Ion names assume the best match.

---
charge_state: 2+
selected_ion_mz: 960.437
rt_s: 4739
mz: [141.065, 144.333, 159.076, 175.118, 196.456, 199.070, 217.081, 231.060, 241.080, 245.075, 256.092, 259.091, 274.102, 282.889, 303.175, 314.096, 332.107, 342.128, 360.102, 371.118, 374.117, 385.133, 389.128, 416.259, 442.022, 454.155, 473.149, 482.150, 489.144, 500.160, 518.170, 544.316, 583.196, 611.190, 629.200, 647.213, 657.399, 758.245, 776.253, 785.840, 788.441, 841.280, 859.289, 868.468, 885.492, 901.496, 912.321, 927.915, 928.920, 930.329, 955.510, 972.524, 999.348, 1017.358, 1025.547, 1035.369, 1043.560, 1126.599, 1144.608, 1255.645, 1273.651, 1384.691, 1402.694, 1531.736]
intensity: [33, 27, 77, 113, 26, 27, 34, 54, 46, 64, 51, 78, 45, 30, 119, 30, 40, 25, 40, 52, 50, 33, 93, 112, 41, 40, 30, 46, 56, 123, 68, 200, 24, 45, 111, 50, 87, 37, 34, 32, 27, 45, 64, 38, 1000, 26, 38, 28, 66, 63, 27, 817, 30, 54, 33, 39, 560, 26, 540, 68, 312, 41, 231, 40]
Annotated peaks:
y1 +R: 175.12
y2 +Q: 303.18
y3 +I: 416.26
y4 +Q: 544.32
y5 +L: 657.40
y6 +M: 788.44
y7 +P: 885.49
y8 +S: 972.52
y9 +A: 1043.56
y10 +T: 1144.61
y11 +E: 1273.65
y12 +E: 1402.69
y13 +E: 1531.74
b2 +GT: 159.08
b3 +D: 274.10
b4 +D: 389.13
b5 +E: 518.17
b6 +E: 647.21
b7 +E: 776.25
b10 +TAS: 1035.37
y7-17: 868.47
y9-18: 1025.55
y10-18: 1126.60
y11-18: 1255.65
y12-18: 1384.69
b2-18: 141.07
b3-18: 256.09
b4-18: 371.12
b5-18: 500.16
b6-18: 629.20
b7-18: 758.25
b8-18: 859.29
b9-18: 930.33
b10-18: 1017.36
internal TD-18: 199.07
internal TD: 217.08
internal DD: 231.06
internal EE-18: 241.08
internal DE: 245.08
internal EE: 259.09
internal TDD-18: 314.10
internal TDD: 332.11
internal DDE: 360.10
internal DEE: 374.12
internal DDEE: 489.14
Candidates:
  GTDDEEETASPMLQIQR	high
Mods: none | Elemental formula: C77H126N22O33S | Intensity explained: 90% | Cleavages seen: 15 of 16 | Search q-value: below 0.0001 | Protein match: Cytoplasmic dynein 1 heavy chain 1 (DYNC1H1, A0A671V6I0) | Location: 2397-2413 | Species: Sparus aurata | Precursor neutral mass: 1918.859 Da | Order not shown by the fragments: G1-T2

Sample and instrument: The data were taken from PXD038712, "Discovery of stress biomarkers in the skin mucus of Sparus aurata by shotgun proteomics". The sample is from Sparus aurata. Sample details: material: skin mucus; treatment: hypoxia. Protein digestion was performed with trypsin. The experiment used Q Exactive as its mass spectrometer.